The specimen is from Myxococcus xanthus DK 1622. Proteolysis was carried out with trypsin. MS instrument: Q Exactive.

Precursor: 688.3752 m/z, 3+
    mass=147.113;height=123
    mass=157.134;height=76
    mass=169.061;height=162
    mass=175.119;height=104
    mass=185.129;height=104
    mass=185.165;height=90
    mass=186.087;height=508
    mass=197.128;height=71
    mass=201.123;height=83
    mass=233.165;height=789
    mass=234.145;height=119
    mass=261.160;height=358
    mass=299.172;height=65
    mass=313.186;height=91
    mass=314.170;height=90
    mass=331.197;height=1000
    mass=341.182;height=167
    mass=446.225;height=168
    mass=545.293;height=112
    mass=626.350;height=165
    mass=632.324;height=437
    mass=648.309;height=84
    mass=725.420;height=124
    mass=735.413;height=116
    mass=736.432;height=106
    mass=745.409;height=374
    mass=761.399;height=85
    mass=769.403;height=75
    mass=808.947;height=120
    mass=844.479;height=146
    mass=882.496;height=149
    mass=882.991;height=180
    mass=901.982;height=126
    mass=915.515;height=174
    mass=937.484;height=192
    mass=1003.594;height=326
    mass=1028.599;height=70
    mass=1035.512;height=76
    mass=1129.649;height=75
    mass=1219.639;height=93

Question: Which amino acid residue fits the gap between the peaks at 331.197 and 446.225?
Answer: It works out to 115.028, which fits aspartate (D) (residue mass 115.027).

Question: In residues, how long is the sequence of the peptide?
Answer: The peptide has 19 residues.

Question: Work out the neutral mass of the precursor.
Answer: Computed: 2062.104 Da. Method: (m/z − 1.00728) × 3.

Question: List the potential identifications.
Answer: FLADFPDKTLAVLSVDPSK
Conf.: 0.99

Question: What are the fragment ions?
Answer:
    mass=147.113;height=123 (y1)
    mass=157.134;height=76 (internal-LA-CO)
    mass=169.061;height=162 (?)
    mass=175.119;height=104 (?)
    mass=185.129;height=104 (internal-LA)
    mass=185.165;height=90 (?)
    mass=186.087;height=508 (?)
    mass=197.128;height=71 (?)
    mass=201.123;height=83 (internal-LS)
    mass=233.165;height=789 (a2)
    mass=234.145;height=119 (y2)
    mass=261.160;height=358 (b2)
    mass=299.172;height=65 (?)
    mass=313.186;height=91 (y3-H2O)
    mass=314.170;height=90 (y3-NH3)
    mass=331.197;height=1000 (y3)
    mass=341.182;height=167 (internal-PDK)
    mass=446.225;height=168 (y4)
    mass=545.293;height=112 (y5)
    mass=626.350;height=165 (internal-PDKTLA)
    mass=632.324;height=437 (y6)
    mass=648.309;height=84 (?)
    mass=725.420;height=124 (?)
    mass=735.413;height=116 (y14^2)
    mass=736.432;height=106 (?)
    mass=745.409;height=374 (y7)
    mass=761.399;height=85 (?)
    mass=769.403;height=75 (?)
    mass=808.947;height=120 (y15^2)
    mass=844.479;height=146 (y8)
    mass=882.496;height=149 (?)
    mass=882.991;height=180 (?)
    mass=901.982;height=126 (y17^2)
    mass=915.515;height=174 (y9)
    mass=937.484;height=192 (?)
    mass=1003.594;height=326 (?)
    mass=1028.599;height=70 (y10)
    mass=1035.512;height=76 (b9)
    mass=1129.649;height=75 (y11)
    mass=1219.639;height=93 (b11)

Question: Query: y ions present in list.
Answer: y1, y2, y3, y4, y5, y6, y7, y8, y9, y10, y11, y14, y15 and y17.

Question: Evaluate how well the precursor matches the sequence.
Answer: Theoretical m/z 688.3735; mass error +2.5 ppm.

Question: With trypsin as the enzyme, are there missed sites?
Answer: Yes, 1; the enzyme did not cut after K8.